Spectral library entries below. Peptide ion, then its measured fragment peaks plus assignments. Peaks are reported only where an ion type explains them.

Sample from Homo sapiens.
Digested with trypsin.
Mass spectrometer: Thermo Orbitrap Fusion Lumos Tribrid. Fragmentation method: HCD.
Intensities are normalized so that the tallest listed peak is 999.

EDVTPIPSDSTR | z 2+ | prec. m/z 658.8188
173.128	60	internal VT-CO
175.119	129	y1
183.149	269	internal PI-CO
199.107	54	internal TP
201.123	145	internal VT
211.144	63	internal PI
217.081	50	a2
227.066	203	b2-H2O
245.076	426	b2
316.149	80	a3
326.134	111	b3-H2O
331.658	113	y6++
344.144	156	b3
363.198	741	y3
427.182	217	b4-H2O
445.194	73	b4
478.225	254	y4
524.232	47	b5-H2O
565.259	66	y5
644.299	48	y6-H2O
645.283	80	y6-NH3
662.309	999	y6
775.393	52	y7
872.446	885	y8
973.493	103	y9
Confidence in the match: secure